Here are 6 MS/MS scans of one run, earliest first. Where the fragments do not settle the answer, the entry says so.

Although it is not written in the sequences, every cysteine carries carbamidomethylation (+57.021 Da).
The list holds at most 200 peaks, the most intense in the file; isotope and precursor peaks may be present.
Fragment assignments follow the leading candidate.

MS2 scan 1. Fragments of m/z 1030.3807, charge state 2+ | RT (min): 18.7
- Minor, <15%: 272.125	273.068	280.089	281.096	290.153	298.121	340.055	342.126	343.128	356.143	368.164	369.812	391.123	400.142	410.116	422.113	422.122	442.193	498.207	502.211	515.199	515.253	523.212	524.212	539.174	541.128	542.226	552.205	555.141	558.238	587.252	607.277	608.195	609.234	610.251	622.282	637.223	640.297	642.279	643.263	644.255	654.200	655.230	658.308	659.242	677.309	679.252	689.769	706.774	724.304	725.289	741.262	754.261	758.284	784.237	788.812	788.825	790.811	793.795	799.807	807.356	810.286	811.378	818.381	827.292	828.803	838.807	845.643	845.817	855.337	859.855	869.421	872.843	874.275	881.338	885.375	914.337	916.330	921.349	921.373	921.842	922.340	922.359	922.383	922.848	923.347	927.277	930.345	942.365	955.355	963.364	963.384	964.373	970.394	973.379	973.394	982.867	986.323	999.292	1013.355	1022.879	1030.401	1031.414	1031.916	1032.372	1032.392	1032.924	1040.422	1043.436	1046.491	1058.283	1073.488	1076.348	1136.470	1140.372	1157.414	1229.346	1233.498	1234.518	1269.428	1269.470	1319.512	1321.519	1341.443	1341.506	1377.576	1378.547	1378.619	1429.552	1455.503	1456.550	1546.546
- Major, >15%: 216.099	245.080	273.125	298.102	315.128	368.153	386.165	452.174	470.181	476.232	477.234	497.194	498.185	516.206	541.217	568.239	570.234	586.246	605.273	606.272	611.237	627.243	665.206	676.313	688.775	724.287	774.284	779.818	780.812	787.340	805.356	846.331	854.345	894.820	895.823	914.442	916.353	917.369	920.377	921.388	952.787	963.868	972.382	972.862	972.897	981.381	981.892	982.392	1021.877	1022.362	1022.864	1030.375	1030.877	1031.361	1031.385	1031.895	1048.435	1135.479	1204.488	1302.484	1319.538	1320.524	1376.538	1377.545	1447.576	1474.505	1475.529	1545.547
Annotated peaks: {"476.232": "y4", "605.273": "y5", "676.313": "y6", "805.356": "y7", "920.377": "y8", "1048.435": "y9", "1135.479": "y10", "568.239": "y10++", "1302.484": "y11", "1474.505": "y13", "1545.547": "y14", "894.820": "y16++", "930.345": "y17++", "272.125": "b3", "386.165": "b4", "515.199": "b5", "586.246": "b6", "643.263": "b7", "758.284": "b8", "1140.372": "b11", "1455.503": "b14", "658.308": "y6-H2O", "787.340": "y7-H2O", "516.206": "y9-NH3++", "1204.488": "y11-H3PO4", "1319.512": "y12-H3PO4", "1376.538": "y13-H3PO4", "688.775": "y13-H3PO4++", "1447.576": "y14-H3PO4", "724.287": "y14-H3PO4++", "788.812": "y15-H3PO4++", "828.803": "y15-H2O++", "845.817": "y16-H3PO4++", "881.338": "y17-H3PO4++", "921.349": "y17-H2O++", "368.153": "b4-H2O", "497.194": "b5-H2O", "498.185": "b5-NH3", "741.262": "b8-NH3", "914.337": "b10-H3PO4", "1157.414": "b12-H3PO4", "981.381": "prec-H3PO4++", "1021.877": "prec-NH3++", "1030.375": "prec++", "315.128": "internal ANE", "340.055": "internal GDS(+79.97)", "477.234": "y4 M+1", "587.252": "b6 M+1", "606.272": "y5 M+1", "921.373": "y8 M+1", "1030.877": "prec++ M+1", "1031.385": "prec++ M+2", "1031.895": "prec++ M+3", "1377.545": "y13-H3PO4 M+1", "1378.547": "y13-H3PO4 M+2", "1546.546": "y14 M+1"}
Suggested sequence: EAANEAGDS(+79.97)SQDEAEDDVK
Conf.: 0.50
Also possible: EAANEAGDSS(+79.97)QDEAEDDVK (confidence 0.45)
These differ only in where the modification sits.
Organism: Homo sapiens

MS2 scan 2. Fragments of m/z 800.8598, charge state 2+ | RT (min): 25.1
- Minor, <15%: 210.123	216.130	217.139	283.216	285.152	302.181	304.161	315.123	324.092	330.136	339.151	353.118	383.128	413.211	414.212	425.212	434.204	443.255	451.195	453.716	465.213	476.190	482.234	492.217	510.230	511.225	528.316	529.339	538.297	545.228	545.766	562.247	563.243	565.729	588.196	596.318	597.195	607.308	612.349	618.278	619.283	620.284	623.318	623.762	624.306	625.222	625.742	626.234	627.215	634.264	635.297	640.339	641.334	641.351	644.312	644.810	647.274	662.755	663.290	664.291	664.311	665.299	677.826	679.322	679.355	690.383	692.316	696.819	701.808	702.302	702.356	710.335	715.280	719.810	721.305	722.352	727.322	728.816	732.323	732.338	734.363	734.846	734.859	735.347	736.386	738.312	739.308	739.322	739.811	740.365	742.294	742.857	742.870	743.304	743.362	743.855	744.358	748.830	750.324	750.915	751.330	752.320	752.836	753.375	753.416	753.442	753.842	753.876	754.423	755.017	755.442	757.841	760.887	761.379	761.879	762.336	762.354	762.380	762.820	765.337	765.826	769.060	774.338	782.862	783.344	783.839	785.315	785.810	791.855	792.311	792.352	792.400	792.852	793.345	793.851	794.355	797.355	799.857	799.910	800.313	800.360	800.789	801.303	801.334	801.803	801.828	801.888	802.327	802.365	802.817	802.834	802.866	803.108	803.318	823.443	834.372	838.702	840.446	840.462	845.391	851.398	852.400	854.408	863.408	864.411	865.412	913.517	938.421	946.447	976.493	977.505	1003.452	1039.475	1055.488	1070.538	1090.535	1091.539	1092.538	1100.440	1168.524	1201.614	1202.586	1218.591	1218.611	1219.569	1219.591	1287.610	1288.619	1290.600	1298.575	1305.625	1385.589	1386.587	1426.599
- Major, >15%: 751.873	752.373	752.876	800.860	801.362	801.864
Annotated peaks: {"304.161": "y2", "562.247": "y4", "663.290": "y5", "750.324": "y6", "863.408": "y7", "976.493": "y8", "1090.535": "y9", "545.766": "y9++", "1218.591": "y10", "1385.589": "y11", "216.130": "b2", "383.128": "b3", "738.312": "b6", "851.398": "b7", "938.421": "b8", "1039.475": "b9", "1168.524": "b10", "1426.599": "b12", "845.391": "y7-H2O", "1287.610": "y11-H3PO4", "644.312": "y11-H3PO4++", "748.830": "y12-NH3++", "285.152": "b3-H3PO4", "413.211": "b4-H3PO4", "640.339": "b6-H3PO4", "753.416": "b7-H3PO4", "834.372": "b7-NH3", "840.462": "b8-H3PO4", "1070.538": "b10-H3PO4", "751.873": "prec-H3PO4++", "791.855": "prec-H2O++", "800.860": "prec++", "644.810": "y11-H3PO4++ M+1", "664.291": "y5 M+1", "665.299": "y5 M+2", "739.322": "b6 M+1", "751.330": "y6 M+1", "752.373": "prec-H3PO4++ M+1", "752.876": "prec-H3PO4++ M+2", "753.375": "prec-H3PO4++ M+3", "792.352": "prec-H2O++ M+1", "792.852": "prec-H2O++ M+2", "801.362": "prec++ M+1", "801.864": "prec++ M+2", "802.365": "prec++ M+3", "852.400": "b7 M+1", "864.411": "y7 M+1", "865.412": "y7 M+2", "977.505": "y8 M+1", "1091.539": "y9 M+1", "1092.538": "y9 M+2", "1219.591": "y10 M+1", "1288.619": "y11-H3PO4 M+1", "1386.587": "y11 M+1"}
Suggested sequence: SKS(+79.97)QNILSTEEER
Conf.: 0.99
Organism: Homo sapiens | Order not shown by the fragments: S1-K2

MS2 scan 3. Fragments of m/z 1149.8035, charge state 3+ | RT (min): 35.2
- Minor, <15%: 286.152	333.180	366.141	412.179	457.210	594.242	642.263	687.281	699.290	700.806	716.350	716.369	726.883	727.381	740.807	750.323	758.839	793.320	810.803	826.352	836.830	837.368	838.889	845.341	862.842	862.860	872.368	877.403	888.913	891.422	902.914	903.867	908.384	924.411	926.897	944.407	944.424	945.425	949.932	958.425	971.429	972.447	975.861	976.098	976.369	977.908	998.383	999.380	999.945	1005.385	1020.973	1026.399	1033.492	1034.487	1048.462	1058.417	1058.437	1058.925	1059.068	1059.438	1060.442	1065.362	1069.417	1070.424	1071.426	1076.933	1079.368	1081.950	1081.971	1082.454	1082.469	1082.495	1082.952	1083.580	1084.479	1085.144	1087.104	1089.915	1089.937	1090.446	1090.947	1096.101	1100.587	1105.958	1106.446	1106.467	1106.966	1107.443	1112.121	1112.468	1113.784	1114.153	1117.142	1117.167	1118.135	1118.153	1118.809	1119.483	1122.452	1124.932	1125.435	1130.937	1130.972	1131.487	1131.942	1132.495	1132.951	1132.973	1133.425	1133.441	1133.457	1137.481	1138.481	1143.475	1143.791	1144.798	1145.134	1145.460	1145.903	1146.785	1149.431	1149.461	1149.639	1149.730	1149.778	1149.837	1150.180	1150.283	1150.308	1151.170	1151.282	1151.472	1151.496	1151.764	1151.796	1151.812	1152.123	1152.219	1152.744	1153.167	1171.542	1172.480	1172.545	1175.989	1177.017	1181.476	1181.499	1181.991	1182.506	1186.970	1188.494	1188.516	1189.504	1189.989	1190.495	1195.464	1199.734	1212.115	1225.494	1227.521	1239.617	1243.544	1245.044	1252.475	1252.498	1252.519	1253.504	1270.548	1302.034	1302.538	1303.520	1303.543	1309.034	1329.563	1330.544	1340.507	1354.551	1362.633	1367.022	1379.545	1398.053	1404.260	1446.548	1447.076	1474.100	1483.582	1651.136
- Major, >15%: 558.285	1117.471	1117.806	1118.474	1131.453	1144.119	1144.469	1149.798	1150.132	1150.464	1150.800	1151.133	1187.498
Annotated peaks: {"333.180": "y3", "558.285": "y5", "716.350": "y7", "998.383": "y9", "1069.417": "y10", "699.290": "y13++", "1130.937": "y21++", "1252.498": "y23++", "1302.034": "y24++", "286.152": "b2", "845.341": "b7", "944.407": "b8", "1059.438": "b9", "1187.498": "b10", "594.242": "b10++", "1089.937": "b19++", "1189.989": "b21++", "1225.494": "b22++", "1309.034": "b23++", "1651.136": "b30++", "971.429": "y10-H3PO4", "1171.542": "y12-H3PO4", "1252.519": "y12-NH3", "740.807": "y14-H2O++", "862.860": "y16-NH3++", "949.932": "y19-H3PO4++", "1081.971": "y21-H3PO4++", "1122.452": "y21-NH3++", "1084.479": "b20-H3PO4++", "1124.932": "b20-NH3++", "1181.499": "b21-NH3++", "1117.142": "prec-H3PO4+++", "1143.791": "prec-H2O+++", "1149.798": "prec+++", "412.179": "internal PQGE", "999.380": "y9 M+1", "1060.442": "b9 M+1", "1070.424": "y10 M+1", "1071.426": "y10 M+2", "1082.469": "y21-H3PO4++ M+1", "1090.446": "b19++ M+1", "1090.947": "b19++ M+2", "1117.471": "prec-H3PO4+++ M+1", "1117.806": "prec-H3PO4+++ M+2", "1118.135": "prec-H3PO4+++ M+3", "1125.435": "b20-NH3++ M+1", "1144.119": "prec-H2O+++ M+1", "1150.132": "prec+++ M+1", "1172.545": "y12-H3PO4 M+1", "1181.991": "b21-NH3++ M+1", "1188.494": "b10 M+1", "1189.504": "b10 M+2", "1190.495": "b21++ M+1", "1302.538": "y24++ M+1"}
Suggested sequence: REESPMDVDQPS(+79.97)PSAQDTQSIAS(+79.97)DGTPQGEK
Conf.: 0.55
Also possible: REESPMDVDQPS(+79.97)PSAQDTQSIASDGT(+79.97)PQGEK (confidence 0.15); REESPMDVDQPSPS(+79.97)AQDTQSIAS(+79.97)DGTPQGEK (confidence 0.05); REESPMDVDQPSPSAQDT(+79.97)QSIAS(+79.97)DGTPQGEK (confidence 0.05)
These differ only in where the modification sits.
Organism: Homo sapiens

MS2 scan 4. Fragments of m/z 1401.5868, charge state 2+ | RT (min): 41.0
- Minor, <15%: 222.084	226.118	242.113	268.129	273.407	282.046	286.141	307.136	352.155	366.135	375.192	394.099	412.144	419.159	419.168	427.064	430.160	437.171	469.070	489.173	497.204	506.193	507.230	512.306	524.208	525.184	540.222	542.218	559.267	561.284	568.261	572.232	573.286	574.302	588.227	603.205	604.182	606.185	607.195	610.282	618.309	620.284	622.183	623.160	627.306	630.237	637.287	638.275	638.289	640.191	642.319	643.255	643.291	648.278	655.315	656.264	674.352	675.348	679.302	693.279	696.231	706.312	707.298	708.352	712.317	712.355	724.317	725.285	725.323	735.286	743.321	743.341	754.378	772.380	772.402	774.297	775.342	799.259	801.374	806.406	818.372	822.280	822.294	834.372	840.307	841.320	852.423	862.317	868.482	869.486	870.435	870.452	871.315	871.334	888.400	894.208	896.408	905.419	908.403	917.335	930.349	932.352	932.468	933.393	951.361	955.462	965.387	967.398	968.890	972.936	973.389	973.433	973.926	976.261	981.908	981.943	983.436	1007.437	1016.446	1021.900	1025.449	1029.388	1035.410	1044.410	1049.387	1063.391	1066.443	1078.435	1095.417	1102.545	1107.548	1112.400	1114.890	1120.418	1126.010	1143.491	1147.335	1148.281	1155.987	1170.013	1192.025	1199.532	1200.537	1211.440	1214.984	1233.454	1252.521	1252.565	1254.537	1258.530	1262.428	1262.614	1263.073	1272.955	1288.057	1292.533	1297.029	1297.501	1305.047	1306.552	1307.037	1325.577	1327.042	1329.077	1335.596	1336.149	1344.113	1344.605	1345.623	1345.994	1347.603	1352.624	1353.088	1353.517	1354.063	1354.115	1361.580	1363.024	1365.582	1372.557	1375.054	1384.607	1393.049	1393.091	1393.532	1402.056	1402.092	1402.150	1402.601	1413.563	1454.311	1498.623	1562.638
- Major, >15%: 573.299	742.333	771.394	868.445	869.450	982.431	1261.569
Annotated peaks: {"375.192": "y3", "573.299": "y5", "771.394": "y7", "868.445": "y8", "1102.545": "y10", "1025.449": "y21++", "282.046": "b2", "640.191": "b6", "840.307": "b8", "1016.446": "y21-H2O++", "542.218": "b6-H3PO4", "622.183": "b6-H2O", "623.160": "b6-NH3", "742.333": "b8-H3PO4", "822.294": "b8-H2O", "896.408": "b10-H3PO4", "1063.391": "b11-H2O", "1120.418": "b12-H2O", "242.113": "internal SPG", "559.267": "internal PSSSLS", "574.302": "y5 M+1", "743.341": "b8-H3PO4 M+1", "772.402": "y7 M+1", "869.450": "y8 M+1", "870.452": "y8 M+2"}
Suggested sequence: NS(+79.97)PSSSLSPGSGGTDSDSSFPPTPTAER
Conf.: 0.65
Also possible: NSPS(+79.97)SSLSPGSGGTDSDSSFPPTPTAER (confidence 0.10); NSPSSS(+79.97)LSPGSGGTDSDSSFPPTPTAER (confidence 0.05)
These differ only in where the modification sits.
Organism: Homo sapiens

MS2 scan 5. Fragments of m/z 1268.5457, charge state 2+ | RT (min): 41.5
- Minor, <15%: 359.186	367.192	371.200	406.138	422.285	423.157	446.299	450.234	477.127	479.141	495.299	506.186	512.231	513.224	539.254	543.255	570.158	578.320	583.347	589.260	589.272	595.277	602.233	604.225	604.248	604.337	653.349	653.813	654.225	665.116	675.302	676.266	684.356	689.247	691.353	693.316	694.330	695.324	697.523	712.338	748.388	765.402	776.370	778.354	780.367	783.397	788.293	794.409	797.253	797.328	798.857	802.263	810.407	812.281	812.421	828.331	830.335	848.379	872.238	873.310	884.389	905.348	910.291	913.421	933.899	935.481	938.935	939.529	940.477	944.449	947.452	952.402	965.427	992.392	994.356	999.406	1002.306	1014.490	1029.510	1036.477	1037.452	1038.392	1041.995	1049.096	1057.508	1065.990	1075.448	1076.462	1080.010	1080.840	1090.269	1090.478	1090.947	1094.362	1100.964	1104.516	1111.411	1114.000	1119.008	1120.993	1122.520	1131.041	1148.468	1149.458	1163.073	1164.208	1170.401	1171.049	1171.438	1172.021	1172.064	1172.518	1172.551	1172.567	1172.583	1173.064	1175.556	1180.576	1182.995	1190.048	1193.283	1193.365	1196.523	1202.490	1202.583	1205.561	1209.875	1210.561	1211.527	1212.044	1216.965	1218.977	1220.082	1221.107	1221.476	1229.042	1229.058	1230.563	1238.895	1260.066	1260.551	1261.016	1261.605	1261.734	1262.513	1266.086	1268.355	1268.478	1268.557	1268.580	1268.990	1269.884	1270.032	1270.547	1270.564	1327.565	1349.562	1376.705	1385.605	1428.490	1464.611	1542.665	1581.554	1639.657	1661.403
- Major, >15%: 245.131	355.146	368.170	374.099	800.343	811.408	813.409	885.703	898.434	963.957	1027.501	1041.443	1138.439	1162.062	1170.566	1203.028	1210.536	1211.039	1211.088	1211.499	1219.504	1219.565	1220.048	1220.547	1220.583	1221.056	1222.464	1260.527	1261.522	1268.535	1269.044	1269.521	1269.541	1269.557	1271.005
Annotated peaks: {"589.272": "y4", "965.427": "y8", "1036.477": "y9", "512.231": "b5", "712.338": "b7", "811.408": "b8", "898.434": "b9", "1170.566": "b13", "578.320": "y5-H3PO4", "1122.520": "y22-H3PO4++", "694.330": "b7-H2O", "1219.565": "prec-H3PO4++", "1268.535": "prec++"}
Suggested sequence: HGSMVSLVSGASGYS(+79.97)ATSTSS(+79.97)FKK
Conf.: 0.20
Also possible: HGSMVSLVSGAS(+79.97)GYSATSTSS(+79.97)FKK (confidence 0.10); HGSMVSLVSGASGYS(+79.97)ATSTS(+79.97)SFKK (confidence 0.10); HGSMVSLVSGASGY(+79.97)SATSTSS(+79.97)FKK (confidence 0.05)
These differ only in where the modification sits.

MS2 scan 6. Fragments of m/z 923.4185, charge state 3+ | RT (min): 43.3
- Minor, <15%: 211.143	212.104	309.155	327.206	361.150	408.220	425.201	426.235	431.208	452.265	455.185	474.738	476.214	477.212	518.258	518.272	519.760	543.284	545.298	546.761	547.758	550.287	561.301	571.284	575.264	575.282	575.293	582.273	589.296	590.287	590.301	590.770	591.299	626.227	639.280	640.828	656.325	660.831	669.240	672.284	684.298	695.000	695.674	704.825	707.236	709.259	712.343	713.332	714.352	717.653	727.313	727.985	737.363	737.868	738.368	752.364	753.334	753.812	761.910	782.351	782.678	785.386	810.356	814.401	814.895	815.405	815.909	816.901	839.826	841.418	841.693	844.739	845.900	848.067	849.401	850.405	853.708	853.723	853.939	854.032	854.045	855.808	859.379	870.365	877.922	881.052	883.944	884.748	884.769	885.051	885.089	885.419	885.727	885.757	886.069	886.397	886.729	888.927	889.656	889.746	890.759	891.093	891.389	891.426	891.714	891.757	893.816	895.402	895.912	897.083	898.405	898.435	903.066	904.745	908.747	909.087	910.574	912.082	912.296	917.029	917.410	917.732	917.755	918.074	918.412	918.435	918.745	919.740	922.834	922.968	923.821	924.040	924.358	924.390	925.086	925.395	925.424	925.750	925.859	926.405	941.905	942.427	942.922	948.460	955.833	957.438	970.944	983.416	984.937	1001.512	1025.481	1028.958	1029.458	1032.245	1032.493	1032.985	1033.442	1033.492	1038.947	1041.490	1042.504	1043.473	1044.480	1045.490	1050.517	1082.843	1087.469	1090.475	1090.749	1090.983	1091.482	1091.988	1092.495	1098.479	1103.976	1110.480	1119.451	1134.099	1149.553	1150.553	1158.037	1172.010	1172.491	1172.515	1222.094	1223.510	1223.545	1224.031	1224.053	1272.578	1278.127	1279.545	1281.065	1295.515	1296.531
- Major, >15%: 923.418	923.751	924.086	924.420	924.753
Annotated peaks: {"712.343": "y6", "849.401": "y7", "425.201": "y7++", "948.460": "y8", "474.738": "y8++", "518.258": "y9++", "546.761": "y10++", "1149.553": "y11", "575.282": "y11++", "737.363": "y15++", "814.401": "y17++", "984.937": "y20++", "1090.475": "y22++", "1172.010": "y23++", "1279.545": "y25++", "885.727": "y26+++", "211.143": "b2", "426.235": "b4", "589.296": "b5", "1295.515": "b12", "1028.958": "b21++", "1110.480": "b22++", "1033.442": "y21-NH3++", "1041.490": "y22-H3PO4++", "408.220": "b4-H2O", "571.284": "b5-H2O", "957.438": "b9-NH3", "1043.473": "b10-H3PO4", "561.301": "a5", "890.759": "prec-H3PO4+++", "917.410": "prec-H2O+++", "917.732": "prec-NH3+++", "923.418": "prec+++", "212.104": "internal PN", "309.155": "internal PGPG", "476.214": "internal PNTY", "590.301": "b5 M+1", "591.299": "b5 M+2", "737.868": "y15++ M+1", "738.368": "y15++ M+2", "850.405": "y7 M+1", "886.069": "y26+++ M+1", "886.397": "y26+++ M+2", "891.093": "prec-H3PO4+++ M+1", "891.426": "prec-H3PO4+++ M+2", "891.757": "prec-H3PO4+++ M+3", "923.751": "prec+++ M+1", "924.086": "prec+++ M+2", "924.420": "prec+++ M+3", "1029.458": "b21++ M+1", "1044.480": "b10-H3PO4 M+1", "1090.983": "y22++ M+1", "1091.482": "y22++ M+2", "1091.988": "y22++ M+3", "1150.553": "y11 M+1", "1172.515": "y23++ M+1"}
Suggested sequence: LPNTYPNSSS(+79.97)PGPGGLGGSVHYATMAR
Conf.: 0.60
Also possible: LPNTYPNSS(+79.97)SPGPGGLGGSVHYATMAR (confidence 0.20); LPNTYPNS(+79.97)SSPGPGGLGGSVHYATMAR (confidence 0.20)
These differ only in where the modification sits.
Organism: Homo sapiens

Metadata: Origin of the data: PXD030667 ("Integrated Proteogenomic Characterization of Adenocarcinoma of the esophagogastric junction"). Sample species: Homo sapiens. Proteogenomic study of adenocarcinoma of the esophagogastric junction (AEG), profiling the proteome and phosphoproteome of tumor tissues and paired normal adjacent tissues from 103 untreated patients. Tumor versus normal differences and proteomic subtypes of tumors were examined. enzyme=trypsin. Acquisition instrument: autoflex.